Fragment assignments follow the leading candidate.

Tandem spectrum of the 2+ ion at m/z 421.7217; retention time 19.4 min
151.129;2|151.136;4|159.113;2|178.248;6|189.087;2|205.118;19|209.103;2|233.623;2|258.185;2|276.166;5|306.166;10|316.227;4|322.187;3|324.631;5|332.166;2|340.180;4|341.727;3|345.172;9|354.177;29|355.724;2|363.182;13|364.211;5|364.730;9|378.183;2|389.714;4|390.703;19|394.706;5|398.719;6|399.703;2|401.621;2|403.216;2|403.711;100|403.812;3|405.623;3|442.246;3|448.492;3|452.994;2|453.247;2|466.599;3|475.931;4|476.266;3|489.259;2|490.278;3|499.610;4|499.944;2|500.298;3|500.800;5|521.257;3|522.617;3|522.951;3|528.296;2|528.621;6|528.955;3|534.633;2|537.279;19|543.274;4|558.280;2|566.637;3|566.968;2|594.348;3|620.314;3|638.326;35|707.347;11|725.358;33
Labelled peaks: y2 +SV at 205.118, y3 +T at 306.166, y6 +SGA at 521.257, b2 +AH at 209.103, b3 +I at 322.187, b5^2 +SG at 233.623, b6 +A at 537.279, b7 +T at 638.326, b8 +S at 725.358, b8^2 at 363.182, b7-18 at 620.314, b8-18 at 707.347, b8-18^2 at 354.177
Ranking:
#1 AHISGATSV - secure
Theoretical neutral mass: 841.4294 Da | Mass error: -0.6 ppm | Explained intensity: 39% | Bonds covered: 6 of 8 | Protein: Nucleolar RNA helicase 2 (DDX21, Q9NR30) | Protein positions: 616-624

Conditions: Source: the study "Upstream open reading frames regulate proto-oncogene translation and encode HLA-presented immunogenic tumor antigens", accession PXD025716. The sample originates from Homo sapiens. Conditions of this sample: material: CD34-enriched hematopoietic progenitor cells from mobilized blood; clinical group: benign (no hematological malignancy); extract: HLA class I peptides (W6/32 immunoaffinity); method: nano-LC-MS/MS, Orbitrap Fusion Lumos, CID, positive. No enzymatic digestion preceded the measurement of these peptides. Fragmented by CID.